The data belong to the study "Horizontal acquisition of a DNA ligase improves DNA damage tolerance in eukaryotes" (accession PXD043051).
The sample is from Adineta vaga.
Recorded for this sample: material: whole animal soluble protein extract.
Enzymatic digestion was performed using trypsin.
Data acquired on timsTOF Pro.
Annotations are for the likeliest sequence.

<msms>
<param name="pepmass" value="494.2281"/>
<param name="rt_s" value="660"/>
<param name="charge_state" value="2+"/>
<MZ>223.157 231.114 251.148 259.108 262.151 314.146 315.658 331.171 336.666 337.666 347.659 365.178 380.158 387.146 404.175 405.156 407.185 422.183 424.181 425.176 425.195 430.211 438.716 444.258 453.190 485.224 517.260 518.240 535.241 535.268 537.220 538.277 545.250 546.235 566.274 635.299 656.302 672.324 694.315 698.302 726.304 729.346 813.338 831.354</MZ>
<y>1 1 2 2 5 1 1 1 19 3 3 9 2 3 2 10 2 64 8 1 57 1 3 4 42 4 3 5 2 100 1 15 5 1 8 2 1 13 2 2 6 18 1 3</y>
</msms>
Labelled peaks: a2 231.11, b2 259.11, y2 262.15, y5(2+) 336.67, y6(2+) 365.18, y3-18 404.18, y3-17 405.16, y3 422.18, a4 425.20, y7(2+) 438.72, b4 453.19, precursor-18(2+) 485.22, y4-18 517.26, y4-17 518.24, y4 535.27, a5 538.28, b5 566.27, y5 672.32, b6 726.30, y6 729.35, b7 813.34
Call: [Glu->pyro-Glu]-EFGHIC[Carbamidomethyl]SR
Estimated probability: 0.90
Formula: C42H62N14O12S
Theoretical neutral mass: 986.4392 Da
Mass error: +2.4 ppm
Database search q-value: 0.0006
Precursor neutral mass: 986.442 Da